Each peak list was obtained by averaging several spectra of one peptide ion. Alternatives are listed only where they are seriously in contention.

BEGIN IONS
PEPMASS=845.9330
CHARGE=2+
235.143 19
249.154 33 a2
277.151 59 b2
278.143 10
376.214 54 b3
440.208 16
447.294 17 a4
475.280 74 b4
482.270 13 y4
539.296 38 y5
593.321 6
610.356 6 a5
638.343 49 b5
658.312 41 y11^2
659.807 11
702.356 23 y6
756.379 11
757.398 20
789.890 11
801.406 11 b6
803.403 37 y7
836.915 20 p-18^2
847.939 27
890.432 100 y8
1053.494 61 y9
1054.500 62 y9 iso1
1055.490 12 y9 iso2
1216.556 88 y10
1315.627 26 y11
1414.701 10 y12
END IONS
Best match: IYVVYYSTYGHVAR
Certainty: near certain
Chemical formula: C81H115N19O21; Cleavages seen: 9 of 13; Residues the ladder does not order: I1-Y2, H11-R14

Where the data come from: Taxon: Zea mays. Tandem mass spectra were obtained by CID.